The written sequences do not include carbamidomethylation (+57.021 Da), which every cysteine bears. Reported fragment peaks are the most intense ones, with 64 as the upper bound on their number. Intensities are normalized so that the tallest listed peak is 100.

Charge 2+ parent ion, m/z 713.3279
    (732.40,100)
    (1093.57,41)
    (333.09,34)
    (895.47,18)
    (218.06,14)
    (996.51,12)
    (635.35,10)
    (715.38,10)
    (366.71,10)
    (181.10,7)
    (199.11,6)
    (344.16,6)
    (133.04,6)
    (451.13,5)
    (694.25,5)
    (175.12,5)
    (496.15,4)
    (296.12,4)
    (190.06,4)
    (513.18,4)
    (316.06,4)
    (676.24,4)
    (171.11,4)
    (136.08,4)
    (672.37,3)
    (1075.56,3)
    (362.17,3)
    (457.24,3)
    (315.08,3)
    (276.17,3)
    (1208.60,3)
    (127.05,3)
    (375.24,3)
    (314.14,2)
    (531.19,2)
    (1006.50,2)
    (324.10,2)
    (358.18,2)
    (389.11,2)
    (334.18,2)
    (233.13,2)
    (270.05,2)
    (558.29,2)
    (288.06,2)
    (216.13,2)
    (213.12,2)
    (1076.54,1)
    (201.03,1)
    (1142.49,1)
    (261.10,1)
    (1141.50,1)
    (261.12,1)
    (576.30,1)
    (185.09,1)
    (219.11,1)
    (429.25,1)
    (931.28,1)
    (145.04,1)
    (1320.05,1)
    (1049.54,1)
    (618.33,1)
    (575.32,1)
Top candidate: CGDPTYPPYVTR
Estimated probability: 0.99
PTMs: only the fixed ones | Formula: C63H92N16O20S | Intensity explained: 87% | Protein's organism: Homo sapiens | Precursor neutral mass: 1424.641 Da
Labelled peaks: 175.12 y1, 276.17 y2, 375.24 y3, 635.35 y5, 732.40 y6, 366.71 y6^2, 895.47 y7, 996.51 y8, 1093.57 y9, 1208.60 y10, 218.06 b2, 333.09 b3, 531.19 b5, 694.25 b6, 618.33 y5-NH3, 715.38 y6-NH3, 1075.56 y9-H2O, 1076.54 y9-NH3, 315.08 b3-H2O, 513.18 b5-H2O, 676.24 b6-H2O, 133.04 a1, 190.06 a2, 171.11 int. PT-CO, 181.10 int. PT-H2O, 199.11 int. PT, 233.13 int. YP-CO, 261.12 int. YP, 296.12 int. DPT-H2O, 314.14 int. DPT, 344.16 int. PTY-H2O, 358.18 int. YPP, 362.17 int. PTY, 457.24 int. PPYV, 558.29 int. PPYVT, 136.08 immonium Y

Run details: Sample: Homo sapiens. Fragmentation was done with HCD.